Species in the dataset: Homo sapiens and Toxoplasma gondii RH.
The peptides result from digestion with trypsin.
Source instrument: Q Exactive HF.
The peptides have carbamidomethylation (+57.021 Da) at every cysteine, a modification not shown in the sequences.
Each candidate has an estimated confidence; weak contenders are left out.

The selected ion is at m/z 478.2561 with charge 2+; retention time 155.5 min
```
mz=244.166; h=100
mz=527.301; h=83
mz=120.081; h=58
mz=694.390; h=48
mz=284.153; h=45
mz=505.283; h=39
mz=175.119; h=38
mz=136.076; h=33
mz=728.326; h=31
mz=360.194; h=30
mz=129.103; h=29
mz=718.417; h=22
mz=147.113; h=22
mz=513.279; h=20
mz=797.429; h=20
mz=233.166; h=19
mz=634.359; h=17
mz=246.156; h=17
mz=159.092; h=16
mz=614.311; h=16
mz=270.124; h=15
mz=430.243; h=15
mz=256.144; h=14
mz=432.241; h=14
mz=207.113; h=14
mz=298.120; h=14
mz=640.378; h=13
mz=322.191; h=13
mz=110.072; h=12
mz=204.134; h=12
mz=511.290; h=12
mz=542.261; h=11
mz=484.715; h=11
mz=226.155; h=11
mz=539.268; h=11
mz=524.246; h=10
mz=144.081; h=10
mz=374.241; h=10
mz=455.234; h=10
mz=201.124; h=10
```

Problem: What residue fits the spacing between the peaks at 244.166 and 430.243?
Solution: The residue matching the gap of 186.077 is tryptophan (W), residue mass 186.079.

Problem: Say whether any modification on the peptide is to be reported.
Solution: Nope.

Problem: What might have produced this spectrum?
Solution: EWIPWPK, probability 99%

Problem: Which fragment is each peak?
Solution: 129.103 [y1-H2O] | 147.113 [y1] | 159.092 [immonium W] | 226.155 [y2-H2O] | 244.166 [y2] | 298.120 [b2-H2O] | 430.243 [y3] | 527.301 [y4] | 640.378 [y5]

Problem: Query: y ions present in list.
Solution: y1, y2, y3, y4 and y5.

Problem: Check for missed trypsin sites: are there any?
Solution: Zero missed sites.

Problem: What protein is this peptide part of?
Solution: Rhoptry neck protein 4 (RON4, B6KJ32, Toxoplasma gondii), residues 498 to 504; the same sequence is also encoded elsewhere (other genes: 1).